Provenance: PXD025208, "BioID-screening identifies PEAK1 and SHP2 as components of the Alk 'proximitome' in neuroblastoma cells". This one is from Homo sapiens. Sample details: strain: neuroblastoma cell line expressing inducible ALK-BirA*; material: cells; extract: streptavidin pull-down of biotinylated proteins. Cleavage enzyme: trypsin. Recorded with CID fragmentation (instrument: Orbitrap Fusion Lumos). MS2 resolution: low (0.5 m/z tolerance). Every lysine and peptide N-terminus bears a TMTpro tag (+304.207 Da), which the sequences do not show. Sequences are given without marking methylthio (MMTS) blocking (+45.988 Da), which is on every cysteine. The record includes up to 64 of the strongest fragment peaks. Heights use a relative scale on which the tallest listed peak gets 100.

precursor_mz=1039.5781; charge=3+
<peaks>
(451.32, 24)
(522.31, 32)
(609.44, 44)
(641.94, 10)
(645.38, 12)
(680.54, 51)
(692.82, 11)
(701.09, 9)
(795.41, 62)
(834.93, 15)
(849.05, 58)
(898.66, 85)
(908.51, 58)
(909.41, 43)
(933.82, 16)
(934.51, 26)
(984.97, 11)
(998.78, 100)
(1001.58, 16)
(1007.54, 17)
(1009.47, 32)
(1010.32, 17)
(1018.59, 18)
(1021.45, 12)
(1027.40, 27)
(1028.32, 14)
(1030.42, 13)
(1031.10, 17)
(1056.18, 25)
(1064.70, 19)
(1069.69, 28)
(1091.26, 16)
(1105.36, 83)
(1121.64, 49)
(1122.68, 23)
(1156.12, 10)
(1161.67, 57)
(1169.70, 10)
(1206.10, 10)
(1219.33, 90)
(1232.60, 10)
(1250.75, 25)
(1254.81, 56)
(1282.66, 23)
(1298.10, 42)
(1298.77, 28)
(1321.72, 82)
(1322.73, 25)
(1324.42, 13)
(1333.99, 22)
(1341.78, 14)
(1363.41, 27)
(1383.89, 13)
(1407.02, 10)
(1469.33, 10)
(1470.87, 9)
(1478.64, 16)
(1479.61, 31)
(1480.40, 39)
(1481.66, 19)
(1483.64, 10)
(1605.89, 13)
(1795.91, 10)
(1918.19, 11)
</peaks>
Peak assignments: y1 +K = 451.32 | y2 +A = 522.31 | y3 +S = 609.44 | y4 +A = 680.54 | y5 +D = 795.41 | y6 +L = 908.51 | y7 +V = 1007.54 | y8 +G = 1064.70 | y9 +G = 1121.64 | y10 +E = 1250.75 | y11 +A = 1321.72 | y14 +GQV = 1605.89 | y25²⁺ = 1363.41 | b3 +SPR = 645.38 | b7 = 1001.58 | b9 +PA = 1169.70 | b10 +I = 1282.66 | b10²⁺ = 641.94 | b11 +T = 1383.89 | b14²⁺ +QGQ = 849.05 | b15 +V = 1795.91 | b15²⁺ = 898.66 | b16²⁺ +A = 934.51 | b17²⁺ +E = 998.78 | b18²⁺ +G = 1027.40 | b20²⁺ +GV = 1105.36 | b21²⁺ +L = 1161.67 | b22²⁺ +D = 1219.33 | b23²⁺ +A = 1254.81 | b24²⁺ +S = 1298.10 | b25²⁺ +A = 1333.99 | y10-H2O = 1232.60 | y6 isotope = 909.41 | y9 isotope = 1122.68 | y11 isotope = 1322.73
Likeliest peptide: SPRPTSAPAITQGQVAEGGVLDASAK, very high, 99%
Mods: only the fixed ones; Calculated mass: 3115.7123 Da; Intensity explained: 73%; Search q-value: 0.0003; Species: Homo sapiens; Order taken from the database: P2-R3, P4-A7, P8-A9, G13-Q14